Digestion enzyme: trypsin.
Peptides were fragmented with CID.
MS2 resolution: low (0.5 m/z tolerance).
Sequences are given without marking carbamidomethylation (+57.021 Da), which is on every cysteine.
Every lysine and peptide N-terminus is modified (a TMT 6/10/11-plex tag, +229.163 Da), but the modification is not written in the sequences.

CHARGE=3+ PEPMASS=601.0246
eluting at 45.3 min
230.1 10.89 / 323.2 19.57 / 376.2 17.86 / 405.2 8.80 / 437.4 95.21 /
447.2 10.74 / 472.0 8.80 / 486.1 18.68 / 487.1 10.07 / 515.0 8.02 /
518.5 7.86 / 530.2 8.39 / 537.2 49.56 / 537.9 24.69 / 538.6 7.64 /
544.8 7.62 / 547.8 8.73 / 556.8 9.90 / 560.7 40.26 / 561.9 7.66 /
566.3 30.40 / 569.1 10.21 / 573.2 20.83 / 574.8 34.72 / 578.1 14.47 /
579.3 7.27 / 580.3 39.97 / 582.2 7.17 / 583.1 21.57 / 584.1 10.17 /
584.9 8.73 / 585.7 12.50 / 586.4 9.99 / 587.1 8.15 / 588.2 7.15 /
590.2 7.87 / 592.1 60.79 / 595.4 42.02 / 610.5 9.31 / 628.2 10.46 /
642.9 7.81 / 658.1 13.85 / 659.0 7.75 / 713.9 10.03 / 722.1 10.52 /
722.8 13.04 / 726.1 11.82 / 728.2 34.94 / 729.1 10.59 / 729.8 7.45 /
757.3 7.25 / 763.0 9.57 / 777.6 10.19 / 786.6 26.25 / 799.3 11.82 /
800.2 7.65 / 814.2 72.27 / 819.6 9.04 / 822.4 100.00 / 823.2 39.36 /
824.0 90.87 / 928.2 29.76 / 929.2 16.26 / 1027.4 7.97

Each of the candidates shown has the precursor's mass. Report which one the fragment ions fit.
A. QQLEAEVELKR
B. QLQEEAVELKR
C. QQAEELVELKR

A

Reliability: 98%
Identified fragments: y5++ = 437.4, b10++ = 814.2, y7++ = 537.2, b4 = 728.2, b6 = 928.2, y3++ = 323.2, b2 = 486.1, b6 iso1 = 929.2, y10++ = 722.8, b5 = 799.3, b4 iso1 = 729.1, b7 = 1027.4, b5 iso1 = 800.2, y4-NH3 = 757.3, b3-NH3 = 582.2